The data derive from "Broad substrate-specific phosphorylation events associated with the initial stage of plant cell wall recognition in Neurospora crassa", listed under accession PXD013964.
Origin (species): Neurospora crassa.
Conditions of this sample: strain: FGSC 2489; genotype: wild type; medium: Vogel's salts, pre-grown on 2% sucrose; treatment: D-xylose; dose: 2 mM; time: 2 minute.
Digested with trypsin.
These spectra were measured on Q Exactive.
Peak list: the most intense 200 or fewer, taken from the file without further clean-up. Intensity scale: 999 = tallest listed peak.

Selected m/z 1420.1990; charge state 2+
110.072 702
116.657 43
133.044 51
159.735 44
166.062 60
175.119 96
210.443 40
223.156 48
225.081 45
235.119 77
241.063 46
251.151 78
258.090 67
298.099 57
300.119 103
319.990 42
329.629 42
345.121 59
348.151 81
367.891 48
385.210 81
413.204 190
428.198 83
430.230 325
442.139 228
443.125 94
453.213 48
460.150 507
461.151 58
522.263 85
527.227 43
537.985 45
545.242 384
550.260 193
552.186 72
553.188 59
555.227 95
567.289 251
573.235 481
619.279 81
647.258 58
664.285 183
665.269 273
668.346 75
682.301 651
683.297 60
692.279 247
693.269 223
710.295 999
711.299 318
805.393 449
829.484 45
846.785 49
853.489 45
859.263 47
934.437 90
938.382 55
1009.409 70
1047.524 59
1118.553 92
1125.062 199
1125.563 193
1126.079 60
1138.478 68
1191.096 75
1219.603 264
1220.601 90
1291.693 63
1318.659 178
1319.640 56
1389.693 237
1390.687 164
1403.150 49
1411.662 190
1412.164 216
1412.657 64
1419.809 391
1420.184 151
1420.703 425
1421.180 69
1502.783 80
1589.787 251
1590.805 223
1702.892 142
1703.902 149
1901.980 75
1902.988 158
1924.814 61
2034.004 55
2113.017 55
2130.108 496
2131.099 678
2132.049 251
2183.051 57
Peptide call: C(+57.02)PSDLHPMAQLSLAVTALEHTSSFAR [near certain, 99%]
Modified residues: carbamidomethylation on C1 | Molecular formula: C122H195N35O39S2 | Monoisotopic mass: 2838.3793 Da | Mass error: +1.5 ppm | Bonds covered: 19 of 25 | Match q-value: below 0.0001 | Protein: Citrate synthase, mitochondrial (cit-1, P34085) | Location: 163-188 | Order not fixed by the main ion series: C1-P2, P7-M8, L11-S12, S22-A25
Fragment assignments: imm(H) 110.07 | a1+ 133.04 | y1+ 175.12 | int(LH-CO) 223.16 | int(HP) 235.12 | int(LH) 251.15 | b2+ 258.09 | int(PSD) 300.12 | b3+ 345.12 | int(PSDL) 413.20 | int(PMAQ) 428.20 | b4-H2O+ 442.14 | b4+ 460.15 | b4+ M+1 461.15 | y5-NH3+ 550.26 | b5-H2O+ 555.23 | y5+ 567.29 | b5+ 573.24 | y6+ 668.35 | b6-H2O+ 692.28 | b6+ 710.30 | b6+ M+1 711.30 | y7+ 805.39 | y8+ 934.44 | b8+ 938.38 | b9+ 1009.41 | y9+ 1047.52 | y10+ 1118.55 | y21-H2O++ 1125.06 | y21-H2O++ M+1 1125.56 | y11+ 1219.60 | y11+ M+1 1220.60 | y12+ 1318.66 | y13+ 1389.69 | y13+ M+1 1390.69 | precursor-NH3++ 1411.66 | precursor-NH3++ M+1 1412.16 | precursor-NH3++ M+2 1412.66 | precursor++ 1420.18 | y14+ 1502.78 | y16+ 1702.89 | y16+ M+1 1703.90 | y18+ 1901.98 | y18+ M+1 1902.99 | y20+ 2130.11 | y20+ M+1 2131.10